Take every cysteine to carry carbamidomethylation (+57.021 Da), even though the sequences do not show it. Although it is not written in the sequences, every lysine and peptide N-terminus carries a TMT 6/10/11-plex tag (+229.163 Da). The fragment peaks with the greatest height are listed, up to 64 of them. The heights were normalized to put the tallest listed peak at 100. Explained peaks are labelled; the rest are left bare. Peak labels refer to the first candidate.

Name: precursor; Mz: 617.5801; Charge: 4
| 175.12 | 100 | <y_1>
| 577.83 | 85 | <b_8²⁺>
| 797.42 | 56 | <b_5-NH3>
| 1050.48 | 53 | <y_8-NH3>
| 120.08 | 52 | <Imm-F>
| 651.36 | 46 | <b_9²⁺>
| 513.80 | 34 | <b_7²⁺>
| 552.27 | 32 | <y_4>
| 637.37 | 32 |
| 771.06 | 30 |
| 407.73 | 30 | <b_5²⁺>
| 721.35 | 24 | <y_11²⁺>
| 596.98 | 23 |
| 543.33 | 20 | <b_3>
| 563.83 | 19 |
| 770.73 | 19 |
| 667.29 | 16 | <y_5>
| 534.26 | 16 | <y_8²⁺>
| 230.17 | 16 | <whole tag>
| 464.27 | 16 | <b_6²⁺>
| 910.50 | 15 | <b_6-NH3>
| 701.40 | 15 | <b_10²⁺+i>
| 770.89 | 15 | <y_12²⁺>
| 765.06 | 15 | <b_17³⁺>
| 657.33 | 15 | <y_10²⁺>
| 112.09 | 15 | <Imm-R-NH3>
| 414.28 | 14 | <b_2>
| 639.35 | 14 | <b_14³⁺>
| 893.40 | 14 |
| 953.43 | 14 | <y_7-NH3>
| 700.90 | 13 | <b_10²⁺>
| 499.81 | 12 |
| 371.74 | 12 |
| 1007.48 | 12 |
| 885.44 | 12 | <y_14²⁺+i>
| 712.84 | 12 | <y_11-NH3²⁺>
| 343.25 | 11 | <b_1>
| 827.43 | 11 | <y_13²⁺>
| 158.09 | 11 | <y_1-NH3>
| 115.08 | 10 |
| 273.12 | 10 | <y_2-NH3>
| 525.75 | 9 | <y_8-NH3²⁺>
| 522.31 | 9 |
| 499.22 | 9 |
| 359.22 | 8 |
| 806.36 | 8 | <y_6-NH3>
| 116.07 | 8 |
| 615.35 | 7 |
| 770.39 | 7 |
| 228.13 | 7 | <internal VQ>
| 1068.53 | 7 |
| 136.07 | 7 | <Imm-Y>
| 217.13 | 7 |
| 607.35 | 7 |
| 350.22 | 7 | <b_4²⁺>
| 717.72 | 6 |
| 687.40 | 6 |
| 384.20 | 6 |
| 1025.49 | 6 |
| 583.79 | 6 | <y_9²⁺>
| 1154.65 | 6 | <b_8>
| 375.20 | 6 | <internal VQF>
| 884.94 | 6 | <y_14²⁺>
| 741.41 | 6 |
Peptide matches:
1) LAERDIVQFVPFRDYVDR [99%]
Modifications: only the fixed ones
Chemical formula: C110[13C]4H176N29[15N]O31
Precursor error: -12.5 ppm
Backbone bonds with an ion: 13 of 17
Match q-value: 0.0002
Organism: Mus musculus
Order not fixed by the main ion series: P11-R13, Y15-D17

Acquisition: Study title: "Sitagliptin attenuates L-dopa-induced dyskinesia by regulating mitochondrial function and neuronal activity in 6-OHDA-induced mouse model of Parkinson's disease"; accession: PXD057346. The analysed material came from Mus musculus. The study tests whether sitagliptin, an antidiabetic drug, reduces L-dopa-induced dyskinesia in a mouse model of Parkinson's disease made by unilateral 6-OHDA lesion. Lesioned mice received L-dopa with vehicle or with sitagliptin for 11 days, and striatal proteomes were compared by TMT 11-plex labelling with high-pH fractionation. Recorded for this sample: run type: fraction series; material: striatum; mixed conditions: vehicle + L-dopa and sitagliptin + L-dopa; fraction: fraction 11. Enzyme: trypsin. Instrument: Orbitrap Exploris 240 (fragmentation by HCD).